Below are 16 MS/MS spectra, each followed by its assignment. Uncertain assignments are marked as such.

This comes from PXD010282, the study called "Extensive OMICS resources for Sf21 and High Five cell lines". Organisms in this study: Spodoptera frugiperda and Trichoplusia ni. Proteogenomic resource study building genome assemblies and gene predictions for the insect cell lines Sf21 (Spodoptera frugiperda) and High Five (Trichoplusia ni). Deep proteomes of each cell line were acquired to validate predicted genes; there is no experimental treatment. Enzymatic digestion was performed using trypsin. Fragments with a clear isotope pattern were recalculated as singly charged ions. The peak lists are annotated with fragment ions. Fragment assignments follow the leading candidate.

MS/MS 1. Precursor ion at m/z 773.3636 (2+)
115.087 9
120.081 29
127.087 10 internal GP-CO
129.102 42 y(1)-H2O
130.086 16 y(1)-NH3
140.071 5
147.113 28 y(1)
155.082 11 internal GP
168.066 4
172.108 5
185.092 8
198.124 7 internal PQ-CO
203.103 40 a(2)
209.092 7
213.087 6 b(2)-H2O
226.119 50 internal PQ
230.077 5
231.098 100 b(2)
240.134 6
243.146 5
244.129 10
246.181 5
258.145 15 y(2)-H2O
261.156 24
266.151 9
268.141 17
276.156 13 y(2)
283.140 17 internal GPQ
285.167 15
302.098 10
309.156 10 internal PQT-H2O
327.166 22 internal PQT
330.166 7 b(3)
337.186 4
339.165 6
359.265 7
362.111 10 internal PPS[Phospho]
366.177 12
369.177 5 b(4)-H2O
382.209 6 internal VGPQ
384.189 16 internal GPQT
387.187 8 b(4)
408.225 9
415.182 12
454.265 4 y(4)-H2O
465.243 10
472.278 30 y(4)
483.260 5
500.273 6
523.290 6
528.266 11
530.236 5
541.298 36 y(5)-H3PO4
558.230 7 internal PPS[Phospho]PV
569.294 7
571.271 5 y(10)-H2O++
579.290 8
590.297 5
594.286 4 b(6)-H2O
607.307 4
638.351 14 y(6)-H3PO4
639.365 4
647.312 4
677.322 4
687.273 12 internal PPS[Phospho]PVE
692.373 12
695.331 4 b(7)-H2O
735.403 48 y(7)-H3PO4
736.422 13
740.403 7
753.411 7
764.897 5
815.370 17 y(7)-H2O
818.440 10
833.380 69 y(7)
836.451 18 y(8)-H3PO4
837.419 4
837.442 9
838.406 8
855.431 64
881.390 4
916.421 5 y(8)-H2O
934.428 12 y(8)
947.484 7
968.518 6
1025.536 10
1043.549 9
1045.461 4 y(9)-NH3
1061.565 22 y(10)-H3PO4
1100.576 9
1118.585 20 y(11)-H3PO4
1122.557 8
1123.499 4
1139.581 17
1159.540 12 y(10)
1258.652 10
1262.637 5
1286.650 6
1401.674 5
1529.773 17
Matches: {"TEVGPQTPPS[Phospho]PVEK": "high"}
Formula: C64H105N16O26P | Bonds covered: 8 of 13 | Residues the ladder does not order: T1-E2, P5-Q6, P8-S10, P11-V12

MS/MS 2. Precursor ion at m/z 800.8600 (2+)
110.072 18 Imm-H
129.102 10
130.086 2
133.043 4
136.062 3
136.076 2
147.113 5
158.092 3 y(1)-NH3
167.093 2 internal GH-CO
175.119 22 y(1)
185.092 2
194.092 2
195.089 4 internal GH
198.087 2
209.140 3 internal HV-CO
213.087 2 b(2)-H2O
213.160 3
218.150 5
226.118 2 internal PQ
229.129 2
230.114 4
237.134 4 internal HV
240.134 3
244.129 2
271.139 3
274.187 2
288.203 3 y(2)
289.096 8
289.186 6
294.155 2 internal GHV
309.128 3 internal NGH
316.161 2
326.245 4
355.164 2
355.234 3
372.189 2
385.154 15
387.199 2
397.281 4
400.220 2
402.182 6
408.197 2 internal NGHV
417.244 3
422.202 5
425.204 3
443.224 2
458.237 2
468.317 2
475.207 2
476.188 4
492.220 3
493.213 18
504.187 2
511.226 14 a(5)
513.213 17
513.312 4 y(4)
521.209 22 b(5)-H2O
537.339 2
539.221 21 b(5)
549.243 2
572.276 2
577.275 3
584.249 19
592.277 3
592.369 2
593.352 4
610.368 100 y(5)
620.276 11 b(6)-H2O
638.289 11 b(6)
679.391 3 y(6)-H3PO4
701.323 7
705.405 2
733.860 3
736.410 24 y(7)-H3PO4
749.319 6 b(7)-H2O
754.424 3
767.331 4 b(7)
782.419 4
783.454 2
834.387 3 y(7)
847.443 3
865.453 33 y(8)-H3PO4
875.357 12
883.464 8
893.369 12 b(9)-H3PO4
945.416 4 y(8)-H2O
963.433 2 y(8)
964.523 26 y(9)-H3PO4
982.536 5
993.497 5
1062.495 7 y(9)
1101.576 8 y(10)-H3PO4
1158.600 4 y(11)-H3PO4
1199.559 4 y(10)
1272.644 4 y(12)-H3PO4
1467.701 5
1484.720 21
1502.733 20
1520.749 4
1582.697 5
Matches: {"ETNGHVEGS[Phospho]PPQLR": "high"}
Formula: C63H102N21O26P | Bonds covered: 8 of 13 | Residues the ladder does not order: E1-G4, G8-S9, P11-Q12

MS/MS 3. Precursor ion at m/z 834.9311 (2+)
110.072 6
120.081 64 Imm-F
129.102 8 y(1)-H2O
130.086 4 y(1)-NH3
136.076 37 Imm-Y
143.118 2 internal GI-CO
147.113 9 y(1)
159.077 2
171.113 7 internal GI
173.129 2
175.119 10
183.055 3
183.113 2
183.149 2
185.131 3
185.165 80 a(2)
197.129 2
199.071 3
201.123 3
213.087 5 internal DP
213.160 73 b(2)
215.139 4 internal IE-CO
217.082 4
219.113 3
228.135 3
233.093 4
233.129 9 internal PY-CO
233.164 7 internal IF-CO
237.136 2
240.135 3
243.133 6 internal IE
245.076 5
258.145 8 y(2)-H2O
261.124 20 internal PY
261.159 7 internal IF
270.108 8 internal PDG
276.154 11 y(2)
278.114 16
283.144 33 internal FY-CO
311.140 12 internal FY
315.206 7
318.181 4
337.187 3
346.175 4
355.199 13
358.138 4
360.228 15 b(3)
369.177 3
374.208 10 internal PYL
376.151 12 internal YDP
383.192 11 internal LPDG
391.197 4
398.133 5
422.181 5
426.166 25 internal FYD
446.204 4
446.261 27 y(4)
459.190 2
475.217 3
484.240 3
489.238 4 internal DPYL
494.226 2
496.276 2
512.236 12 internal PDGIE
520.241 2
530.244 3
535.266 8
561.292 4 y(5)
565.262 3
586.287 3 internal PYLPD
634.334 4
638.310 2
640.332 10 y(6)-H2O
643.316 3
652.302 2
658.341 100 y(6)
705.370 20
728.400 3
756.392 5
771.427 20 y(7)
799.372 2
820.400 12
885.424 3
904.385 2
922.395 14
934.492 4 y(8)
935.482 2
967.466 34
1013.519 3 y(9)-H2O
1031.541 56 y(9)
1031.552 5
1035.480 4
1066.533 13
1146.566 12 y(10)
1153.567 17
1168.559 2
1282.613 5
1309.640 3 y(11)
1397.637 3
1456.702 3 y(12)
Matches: {"VIFYDPYLPDGIEK": "high"}
Formula: C81H117N15O23 | Bonds covered: 11 of 13 | Residues the ladder does not order: V1-I2, G11-I12

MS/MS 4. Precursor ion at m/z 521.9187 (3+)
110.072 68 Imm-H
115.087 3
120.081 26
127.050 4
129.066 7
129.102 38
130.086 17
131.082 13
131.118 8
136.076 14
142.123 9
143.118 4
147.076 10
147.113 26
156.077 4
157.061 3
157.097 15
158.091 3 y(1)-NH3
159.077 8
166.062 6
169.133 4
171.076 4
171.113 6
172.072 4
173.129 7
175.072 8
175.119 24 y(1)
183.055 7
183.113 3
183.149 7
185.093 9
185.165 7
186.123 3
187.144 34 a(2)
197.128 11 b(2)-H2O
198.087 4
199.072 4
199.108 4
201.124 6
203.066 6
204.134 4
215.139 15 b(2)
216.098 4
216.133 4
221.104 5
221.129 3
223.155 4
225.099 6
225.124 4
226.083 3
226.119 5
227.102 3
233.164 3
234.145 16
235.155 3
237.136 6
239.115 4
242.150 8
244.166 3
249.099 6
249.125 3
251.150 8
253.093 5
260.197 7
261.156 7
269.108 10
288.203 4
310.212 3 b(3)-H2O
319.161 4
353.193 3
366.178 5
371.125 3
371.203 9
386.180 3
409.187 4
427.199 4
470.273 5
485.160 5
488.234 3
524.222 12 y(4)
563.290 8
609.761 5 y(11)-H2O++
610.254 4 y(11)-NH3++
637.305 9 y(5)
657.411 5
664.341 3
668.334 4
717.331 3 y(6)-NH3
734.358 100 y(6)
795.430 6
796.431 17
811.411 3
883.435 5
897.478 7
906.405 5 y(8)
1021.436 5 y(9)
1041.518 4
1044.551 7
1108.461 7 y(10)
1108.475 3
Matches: {"ITIQSDGDPID[Dehydrated]HDR": "low", "ITIQSDGDPIDHD[Dehydrated]R": "very low"}

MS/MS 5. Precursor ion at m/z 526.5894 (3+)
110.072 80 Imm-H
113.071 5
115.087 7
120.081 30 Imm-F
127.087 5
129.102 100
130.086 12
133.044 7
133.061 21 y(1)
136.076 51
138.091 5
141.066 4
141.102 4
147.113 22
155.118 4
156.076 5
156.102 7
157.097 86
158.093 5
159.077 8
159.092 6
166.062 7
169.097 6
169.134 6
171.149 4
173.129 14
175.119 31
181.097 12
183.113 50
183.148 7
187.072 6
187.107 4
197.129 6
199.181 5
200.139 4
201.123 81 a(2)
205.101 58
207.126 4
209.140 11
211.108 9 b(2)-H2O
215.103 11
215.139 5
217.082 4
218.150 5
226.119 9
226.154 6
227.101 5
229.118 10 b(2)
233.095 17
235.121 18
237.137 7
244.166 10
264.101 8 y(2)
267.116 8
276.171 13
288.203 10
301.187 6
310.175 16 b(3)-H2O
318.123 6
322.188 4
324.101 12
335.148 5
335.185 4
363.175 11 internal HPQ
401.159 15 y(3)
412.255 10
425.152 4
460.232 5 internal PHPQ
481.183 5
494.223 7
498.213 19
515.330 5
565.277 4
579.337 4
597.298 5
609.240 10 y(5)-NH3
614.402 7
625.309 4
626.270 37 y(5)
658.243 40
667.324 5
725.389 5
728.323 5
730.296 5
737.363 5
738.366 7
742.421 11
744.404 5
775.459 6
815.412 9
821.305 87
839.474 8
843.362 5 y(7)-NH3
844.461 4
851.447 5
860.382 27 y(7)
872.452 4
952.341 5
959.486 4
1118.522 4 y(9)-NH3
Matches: {"EVVDFKPHPQHMN": "fairly high"}
Formula: C70H104N20O20S | Bonds covered: 6 of 12 | Residues the ladder does not order: E1-V2, V3-K6, P7-H8, P9-Q10

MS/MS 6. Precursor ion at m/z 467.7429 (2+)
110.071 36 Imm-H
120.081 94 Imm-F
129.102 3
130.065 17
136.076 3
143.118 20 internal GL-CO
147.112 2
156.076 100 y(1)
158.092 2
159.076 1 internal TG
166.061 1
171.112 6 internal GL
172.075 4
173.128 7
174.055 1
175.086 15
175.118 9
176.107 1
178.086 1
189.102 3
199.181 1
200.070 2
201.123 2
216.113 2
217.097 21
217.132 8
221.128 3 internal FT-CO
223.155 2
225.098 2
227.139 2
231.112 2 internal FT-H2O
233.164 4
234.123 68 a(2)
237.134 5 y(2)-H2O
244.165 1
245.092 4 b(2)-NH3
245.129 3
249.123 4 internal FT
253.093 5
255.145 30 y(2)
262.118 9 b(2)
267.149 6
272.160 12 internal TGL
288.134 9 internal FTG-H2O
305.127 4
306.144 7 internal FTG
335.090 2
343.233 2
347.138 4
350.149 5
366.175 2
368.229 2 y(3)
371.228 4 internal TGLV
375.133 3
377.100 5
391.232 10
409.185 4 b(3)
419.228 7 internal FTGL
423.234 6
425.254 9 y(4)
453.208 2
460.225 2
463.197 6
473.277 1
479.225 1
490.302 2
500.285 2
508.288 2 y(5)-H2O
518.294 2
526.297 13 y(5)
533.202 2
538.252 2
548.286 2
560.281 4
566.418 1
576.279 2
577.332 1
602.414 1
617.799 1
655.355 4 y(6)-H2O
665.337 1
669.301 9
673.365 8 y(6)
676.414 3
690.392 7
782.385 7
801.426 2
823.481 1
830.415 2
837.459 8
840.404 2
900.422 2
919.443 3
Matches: {"NFFTGLVH": "high"}
Formula: C45H63N11O11 | Bonds covered: 6 of 7 | Residues the ladder does not order: N1-F2

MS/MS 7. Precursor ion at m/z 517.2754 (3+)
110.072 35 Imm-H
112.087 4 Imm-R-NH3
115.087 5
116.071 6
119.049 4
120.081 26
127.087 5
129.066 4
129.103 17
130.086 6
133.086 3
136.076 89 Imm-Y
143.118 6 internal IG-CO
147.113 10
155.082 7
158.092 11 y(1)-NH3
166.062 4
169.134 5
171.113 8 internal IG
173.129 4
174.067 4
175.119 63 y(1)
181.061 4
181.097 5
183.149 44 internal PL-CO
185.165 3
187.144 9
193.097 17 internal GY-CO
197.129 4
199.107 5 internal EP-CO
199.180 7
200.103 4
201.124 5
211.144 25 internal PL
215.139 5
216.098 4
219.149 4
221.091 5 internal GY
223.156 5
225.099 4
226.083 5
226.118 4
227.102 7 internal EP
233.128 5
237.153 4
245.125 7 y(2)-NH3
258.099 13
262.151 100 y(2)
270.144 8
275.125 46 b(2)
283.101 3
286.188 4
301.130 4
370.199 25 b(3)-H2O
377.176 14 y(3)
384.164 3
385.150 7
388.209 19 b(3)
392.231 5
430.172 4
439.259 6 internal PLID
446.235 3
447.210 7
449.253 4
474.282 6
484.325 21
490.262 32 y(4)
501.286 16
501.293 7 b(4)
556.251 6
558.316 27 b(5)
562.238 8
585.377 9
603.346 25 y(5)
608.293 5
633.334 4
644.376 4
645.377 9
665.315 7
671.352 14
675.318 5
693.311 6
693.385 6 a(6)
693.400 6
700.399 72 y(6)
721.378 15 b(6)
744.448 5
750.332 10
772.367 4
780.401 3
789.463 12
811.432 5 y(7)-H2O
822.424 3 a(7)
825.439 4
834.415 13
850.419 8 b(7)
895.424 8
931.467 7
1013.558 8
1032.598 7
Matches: {"HHIIGYEPLIDSR": "high"}
Formula: C70H108N20O20 | Bonds covered: 11 of 12 | Species: Spodoptera frugiperda | Residues the ladder does not order: none

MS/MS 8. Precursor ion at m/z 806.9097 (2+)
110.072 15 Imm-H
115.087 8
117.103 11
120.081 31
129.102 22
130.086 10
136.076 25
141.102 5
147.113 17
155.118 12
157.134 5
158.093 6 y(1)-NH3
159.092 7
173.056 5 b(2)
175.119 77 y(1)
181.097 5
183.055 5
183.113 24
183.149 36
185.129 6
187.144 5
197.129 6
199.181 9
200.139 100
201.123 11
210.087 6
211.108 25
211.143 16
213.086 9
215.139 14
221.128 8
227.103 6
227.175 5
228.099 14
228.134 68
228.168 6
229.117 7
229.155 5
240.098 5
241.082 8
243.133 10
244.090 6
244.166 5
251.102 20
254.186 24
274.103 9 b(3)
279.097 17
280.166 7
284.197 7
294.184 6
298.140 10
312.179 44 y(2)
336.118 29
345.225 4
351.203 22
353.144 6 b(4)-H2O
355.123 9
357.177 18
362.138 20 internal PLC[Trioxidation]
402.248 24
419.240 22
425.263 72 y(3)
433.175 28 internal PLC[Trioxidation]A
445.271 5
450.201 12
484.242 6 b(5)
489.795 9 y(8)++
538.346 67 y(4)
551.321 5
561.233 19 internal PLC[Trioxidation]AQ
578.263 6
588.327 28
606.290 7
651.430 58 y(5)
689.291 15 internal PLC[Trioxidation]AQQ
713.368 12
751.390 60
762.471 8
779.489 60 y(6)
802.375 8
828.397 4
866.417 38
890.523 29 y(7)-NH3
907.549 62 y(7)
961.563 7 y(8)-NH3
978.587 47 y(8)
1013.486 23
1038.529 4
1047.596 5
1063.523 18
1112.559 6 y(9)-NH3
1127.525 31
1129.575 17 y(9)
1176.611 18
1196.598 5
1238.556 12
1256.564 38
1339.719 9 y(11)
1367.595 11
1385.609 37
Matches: {"DGTPLC[Trioxidation]AQQLLLHR": "fairly high"}
Formula: C67H113N21O23S | Bonds covered: 11 of 13 | Residues the ladder does not order: D1-G2, P4-L5

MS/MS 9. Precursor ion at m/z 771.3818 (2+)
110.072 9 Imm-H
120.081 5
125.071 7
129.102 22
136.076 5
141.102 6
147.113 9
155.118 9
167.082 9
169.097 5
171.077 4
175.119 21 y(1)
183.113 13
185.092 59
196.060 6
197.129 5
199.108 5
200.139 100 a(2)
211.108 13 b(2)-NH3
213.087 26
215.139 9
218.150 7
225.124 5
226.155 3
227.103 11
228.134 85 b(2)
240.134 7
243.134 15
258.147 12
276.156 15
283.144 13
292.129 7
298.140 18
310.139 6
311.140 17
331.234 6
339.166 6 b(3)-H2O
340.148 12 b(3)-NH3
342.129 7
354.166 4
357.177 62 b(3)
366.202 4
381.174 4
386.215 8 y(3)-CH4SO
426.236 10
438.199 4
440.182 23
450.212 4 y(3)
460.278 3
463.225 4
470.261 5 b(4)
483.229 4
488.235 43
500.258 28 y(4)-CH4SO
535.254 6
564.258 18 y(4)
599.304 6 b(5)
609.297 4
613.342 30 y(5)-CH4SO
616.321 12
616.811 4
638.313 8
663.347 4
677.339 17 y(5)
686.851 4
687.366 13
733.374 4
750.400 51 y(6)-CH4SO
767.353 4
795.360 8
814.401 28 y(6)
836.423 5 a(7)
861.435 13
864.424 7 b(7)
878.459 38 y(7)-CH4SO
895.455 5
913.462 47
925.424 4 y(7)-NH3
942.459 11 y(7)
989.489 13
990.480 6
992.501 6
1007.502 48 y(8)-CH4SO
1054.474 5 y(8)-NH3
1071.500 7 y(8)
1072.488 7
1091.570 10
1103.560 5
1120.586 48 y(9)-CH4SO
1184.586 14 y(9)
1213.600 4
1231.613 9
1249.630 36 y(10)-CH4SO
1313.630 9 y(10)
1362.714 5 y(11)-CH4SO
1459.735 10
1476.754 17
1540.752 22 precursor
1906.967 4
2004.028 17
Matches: {"NLELEQHLNQM[Oxidation]R selected as M+1": "high"}
Formula: C63H105N21O22S | Bonds covered: 9 of 11 | Residues the ladder does not order: N1-L2, Q10-M11

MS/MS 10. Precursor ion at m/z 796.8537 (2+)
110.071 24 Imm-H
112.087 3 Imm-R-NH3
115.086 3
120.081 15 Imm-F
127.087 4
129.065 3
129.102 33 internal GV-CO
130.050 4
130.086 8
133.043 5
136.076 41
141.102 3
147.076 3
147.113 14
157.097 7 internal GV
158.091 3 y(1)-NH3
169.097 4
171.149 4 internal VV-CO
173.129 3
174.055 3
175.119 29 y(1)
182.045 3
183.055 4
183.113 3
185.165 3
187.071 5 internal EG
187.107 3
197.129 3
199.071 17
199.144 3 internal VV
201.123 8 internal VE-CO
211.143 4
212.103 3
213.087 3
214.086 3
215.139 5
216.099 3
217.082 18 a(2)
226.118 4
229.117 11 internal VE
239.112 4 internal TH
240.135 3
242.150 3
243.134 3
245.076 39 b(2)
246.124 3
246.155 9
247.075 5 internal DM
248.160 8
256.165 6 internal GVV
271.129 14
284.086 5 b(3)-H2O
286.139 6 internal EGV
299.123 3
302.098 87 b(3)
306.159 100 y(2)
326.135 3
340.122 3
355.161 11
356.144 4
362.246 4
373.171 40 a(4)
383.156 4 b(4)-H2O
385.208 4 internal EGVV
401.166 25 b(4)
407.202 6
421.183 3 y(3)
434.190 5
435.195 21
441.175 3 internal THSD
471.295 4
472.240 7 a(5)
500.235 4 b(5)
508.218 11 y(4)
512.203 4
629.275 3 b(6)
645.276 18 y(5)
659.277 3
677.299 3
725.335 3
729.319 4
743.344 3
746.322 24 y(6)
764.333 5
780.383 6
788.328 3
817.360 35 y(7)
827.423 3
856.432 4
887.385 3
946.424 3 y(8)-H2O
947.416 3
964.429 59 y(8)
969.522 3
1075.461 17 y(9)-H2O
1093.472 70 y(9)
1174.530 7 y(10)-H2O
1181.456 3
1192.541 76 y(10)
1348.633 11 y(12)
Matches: {"N[Deamidated]EGVVEFATHSDMR": "high"}
Formula: C66H101N19O25S | Bonds covered: 12 of 13 | Residues the ladder does not order: N1-E2

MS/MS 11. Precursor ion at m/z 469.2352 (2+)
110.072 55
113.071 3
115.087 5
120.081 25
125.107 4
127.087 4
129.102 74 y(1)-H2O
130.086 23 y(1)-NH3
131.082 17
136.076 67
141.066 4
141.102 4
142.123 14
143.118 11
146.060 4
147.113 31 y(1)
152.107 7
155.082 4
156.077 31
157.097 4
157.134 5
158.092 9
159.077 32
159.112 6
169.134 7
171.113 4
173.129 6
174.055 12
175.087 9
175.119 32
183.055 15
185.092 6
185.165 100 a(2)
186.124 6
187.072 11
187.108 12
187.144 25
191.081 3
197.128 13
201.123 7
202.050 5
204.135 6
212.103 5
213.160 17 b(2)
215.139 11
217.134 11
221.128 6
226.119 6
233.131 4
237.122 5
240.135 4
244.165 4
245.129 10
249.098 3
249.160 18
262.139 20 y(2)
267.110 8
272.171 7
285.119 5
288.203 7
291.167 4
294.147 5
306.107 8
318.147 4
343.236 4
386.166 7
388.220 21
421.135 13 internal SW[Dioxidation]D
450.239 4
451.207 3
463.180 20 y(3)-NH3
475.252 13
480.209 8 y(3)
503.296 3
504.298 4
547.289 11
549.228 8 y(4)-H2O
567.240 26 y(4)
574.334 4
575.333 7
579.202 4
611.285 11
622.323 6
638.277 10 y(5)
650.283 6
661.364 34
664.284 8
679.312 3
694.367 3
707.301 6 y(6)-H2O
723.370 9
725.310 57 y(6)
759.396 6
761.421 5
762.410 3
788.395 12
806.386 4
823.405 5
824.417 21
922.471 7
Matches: {"LVSASW[Dioxidation]DK": "fairly high"}
Formula: C41H64N10O15 | Bonds covered: 6 of 7 | Residues the ladder does not order: L1-V2

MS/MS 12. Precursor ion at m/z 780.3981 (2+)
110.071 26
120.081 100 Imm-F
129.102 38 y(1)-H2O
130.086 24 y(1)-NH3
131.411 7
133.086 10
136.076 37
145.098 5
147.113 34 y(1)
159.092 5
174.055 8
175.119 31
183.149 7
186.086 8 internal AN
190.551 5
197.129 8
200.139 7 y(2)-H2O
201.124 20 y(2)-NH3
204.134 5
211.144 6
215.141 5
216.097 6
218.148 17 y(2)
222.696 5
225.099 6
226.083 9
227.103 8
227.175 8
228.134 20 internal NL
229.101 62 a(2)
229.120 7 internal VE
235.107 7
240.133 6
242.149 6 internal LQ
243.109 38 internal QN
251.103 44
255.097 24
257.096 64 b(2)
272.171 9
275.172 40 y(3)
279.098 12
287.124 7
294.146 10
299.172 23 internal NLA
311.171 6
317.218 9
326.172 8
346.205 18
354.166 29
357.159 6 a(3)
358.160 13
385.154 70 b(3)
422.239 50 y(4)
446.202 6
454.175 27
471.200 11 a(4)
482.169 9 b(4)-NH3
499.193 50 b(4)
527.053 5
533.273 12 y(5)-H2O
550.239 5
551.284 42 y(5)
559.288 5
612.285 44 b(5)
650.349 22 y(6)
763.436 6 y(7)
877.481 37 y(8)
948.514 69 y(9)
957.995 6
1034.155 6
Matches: {"C[Pyro-carbamidomethyl]LQNLANLVEFGAK": "medium"}

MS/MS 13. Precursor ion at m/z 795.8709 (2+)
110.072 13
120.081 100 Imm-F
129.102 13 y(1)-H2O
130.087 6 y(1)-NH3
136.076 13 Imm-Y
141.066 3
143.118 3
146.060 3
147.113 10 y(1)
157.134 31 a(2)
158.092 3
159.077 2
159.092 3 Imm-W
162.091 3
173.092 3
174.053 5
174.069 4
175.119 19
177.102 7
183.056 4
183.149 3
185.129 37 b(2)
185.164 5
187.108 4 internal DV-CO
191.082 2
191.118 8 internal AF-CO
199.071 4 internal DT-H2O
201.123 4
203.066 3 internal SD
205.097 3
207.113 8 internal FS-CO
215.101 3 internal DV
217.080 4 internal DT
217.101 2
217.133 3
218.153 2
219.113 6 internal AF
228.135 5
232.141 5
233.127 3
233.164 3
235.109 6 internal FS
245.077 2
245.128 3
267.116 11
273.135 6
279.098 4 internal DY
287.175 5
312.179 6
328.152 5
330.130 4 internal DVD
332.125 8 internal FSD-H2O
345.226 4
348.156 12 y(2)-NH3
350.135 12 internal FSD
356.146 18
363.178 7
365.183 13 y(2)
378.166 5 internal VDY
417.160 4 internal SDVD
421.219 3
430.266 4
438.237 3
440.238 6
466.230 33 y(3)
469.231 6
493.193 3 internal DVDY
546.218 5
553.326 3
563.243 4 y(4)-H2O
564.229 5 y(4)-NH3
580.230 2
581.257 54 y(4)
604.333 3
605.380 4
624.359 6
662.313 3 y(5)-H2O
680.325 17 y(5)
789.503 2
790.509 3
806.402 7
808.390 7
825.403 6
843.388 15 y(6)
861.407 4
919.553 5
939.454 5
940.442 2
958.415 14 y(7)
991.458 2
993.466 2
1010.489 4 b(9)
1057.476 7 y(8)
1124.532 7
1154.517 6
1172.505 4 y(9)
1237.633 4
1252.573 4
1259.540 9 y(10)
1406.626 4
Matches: {"IAFSDVDYVDTW[Dioxidation]K": "fairly high"}
Formula: C73H103N15O25 | Bonds covered: 11 of 12 | Species: Spodoptera frugiperda | Residues the ladder does not order: I1-A2

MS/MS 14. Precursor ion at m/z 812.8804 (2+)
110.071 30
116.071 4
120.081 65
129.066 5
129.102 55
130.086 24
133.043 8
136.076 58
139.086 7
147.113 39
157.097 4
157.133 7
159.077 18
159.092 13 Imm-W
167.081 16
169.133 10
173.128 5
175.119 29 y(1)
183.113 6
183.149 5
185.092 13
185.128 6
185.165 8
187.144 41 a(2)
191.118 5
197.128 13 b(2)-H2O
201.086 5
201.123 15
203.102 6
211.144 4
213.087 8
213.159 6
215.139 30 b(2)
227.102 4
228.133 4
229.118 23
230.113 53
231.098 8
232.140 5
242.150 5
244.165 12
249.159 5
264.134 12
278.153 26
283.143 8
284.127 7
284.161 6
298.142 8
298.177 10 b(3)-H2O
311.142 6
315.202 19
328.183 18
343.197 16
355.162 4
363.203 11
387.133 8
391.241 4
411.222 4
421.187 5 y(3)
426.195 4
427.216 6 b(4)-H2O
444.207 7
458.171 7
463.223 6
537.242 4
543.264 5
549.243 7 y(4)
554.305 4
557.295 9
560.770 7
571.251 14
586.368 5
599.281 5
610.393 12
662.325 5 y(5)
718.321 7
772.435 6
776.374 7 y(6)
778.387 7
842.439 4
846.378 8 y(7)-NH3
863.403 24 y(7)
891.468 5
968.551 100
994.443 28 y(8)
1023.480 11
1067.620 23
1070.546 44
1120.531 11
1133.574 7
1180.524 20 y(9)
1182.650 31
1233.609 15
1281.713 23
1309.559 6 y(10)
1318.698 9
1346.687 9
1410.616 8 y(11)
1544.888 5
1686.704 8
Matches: {"TLTEWMSNIQMDR": "high"}
Formula: C68H109N19O23S2 | Bonds covered: 10 of 12 | Residues the ladder does not order: T1-L2, M11-D12

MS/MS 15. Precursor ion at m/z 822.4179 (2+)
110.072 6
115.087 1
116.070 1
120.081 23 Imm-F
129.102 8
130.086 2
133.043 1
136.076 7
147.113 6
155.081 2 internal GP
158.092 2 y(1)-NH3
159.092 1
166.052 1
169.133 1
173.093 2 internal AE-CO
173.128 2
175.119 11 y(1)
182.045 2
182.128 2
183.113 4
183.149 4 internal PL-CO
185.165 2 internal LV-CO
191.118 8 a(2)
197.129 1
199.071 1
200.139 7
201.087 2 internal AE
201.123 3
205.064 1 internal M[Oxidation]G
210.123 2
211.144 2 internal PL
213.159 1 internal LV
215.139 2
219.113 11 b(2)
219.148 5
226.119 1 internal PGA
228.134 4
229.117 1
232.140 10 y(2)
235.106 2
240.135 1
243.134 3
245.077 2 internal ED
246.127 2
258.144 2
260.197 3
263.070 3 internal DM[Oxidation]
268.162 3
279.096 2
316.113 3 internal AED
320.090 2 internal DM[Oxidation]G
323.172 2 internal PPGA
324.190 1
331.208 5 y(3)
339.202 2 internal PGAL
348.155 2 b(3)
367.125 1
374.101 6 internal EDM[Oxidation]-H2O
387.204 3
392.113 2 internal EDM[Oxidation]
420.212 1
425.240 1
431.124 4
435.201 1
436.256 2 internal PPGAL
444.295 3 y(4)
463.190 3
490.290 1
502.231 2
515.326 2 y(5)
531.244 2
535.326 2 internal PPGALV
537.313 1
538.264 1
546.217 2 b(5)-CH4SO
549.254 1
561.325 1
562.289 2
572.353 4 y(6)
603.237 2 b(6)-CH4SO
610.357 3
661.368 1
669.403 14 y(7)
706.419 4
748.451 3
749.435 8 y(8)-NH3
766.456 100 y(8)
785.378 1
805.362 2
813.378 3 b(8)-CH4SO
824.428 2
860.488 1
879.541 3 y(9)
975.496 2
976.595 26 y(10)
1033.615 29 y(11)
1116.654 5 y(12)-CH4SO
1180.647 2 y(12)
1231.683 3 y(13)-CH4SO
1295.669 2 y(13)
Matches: {"FAEDM[Oxidation]GPLPPGALVGR selected as M+1": "high"}
Formula: C73H115N19O22S | Bonds covered: 14 of 15 | Residues the ladder does not order: F1-A2

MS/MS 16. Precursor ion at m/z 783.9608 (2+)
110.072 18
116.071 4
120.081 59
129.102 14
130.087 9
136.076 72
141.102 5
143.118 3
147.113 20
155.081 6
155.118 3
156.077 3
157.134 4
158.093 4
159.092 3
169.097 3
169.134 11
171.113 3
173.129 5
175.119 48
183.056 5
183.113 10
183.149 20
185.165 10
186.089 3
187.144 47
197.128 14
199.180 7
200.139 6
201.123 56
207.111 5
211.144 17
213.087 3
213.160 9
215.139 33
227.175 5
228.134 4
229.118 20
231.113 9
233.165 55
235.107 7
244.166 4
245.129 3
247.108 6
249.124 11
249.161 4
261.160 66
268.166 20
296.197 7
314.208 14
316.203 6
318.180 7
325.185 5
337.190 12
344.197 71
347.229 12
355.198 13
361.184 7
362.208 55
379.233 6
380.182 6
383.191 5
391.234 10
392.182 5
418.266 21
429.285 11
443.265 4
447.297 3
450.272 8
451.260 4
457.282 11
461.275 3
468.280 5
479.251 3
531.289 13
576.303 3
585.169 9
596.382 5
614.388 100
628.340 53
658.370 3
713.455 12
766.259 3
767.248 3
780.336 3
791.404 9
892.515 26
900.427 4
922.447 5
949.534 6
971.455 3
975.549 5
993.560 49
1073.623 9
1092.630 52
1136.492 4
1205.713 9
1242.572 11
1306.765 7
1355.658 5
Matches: no peptide assigned